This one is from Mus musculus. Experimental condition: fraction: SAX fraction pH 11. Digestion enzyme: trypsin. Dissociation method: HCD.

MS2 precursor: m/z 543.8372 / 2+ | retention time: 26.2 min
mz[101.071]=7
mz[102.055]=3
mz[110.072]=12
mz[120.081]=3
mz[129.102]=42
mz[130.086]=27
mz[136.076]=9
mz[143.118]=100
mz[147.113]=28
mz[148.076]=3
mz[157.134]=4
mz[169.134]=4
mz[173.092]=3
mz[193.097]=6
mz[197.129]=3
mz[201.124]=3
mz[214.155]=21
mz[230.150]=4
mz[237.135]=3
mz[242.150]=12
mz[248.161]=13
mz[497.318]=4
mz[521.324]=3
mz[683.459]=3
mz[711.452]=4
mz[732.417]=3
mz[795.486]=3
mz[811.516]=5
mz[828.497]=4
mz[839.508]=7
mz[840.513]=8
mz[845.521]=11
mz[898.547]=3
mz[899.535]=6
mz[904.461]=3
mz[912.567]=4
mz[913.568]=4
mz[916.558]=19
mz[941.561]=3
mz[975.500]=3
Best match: [Carbamidomethyl]-IAVRLTQTK (confidence 0.85)
Modified residues: carbamidomethylation on the N-terminus; Monoisotopic mass: 1085.6557 Da; Mass error: +3.8 ppm; Share of listed intensity explained: 78%; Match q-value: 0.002; Protein match: Retinol-binding protein 2 (Rbp2, Q08652); Residues: 33-41; Species: Mus musculus; Residues whose order the peaks leave open: V3-R4, L5-T6
Peak labels:
  147.11 y1
  248.16 y2
  845.52 y7
  916.56 y8
  242.15 b2
  497.32 b4
  711.45 b6
  839.51 b7
  129.10 y1-H2O
  130.09 y1-NH3
  230.15 y2-H2O
  828.50 y7-NH3
  898.55 y8-H2O
  899.54 y8-NH3
  143.12 a1
  214.16 a2
  683.46 a6
  811.52 a7
  101.07 immonium Q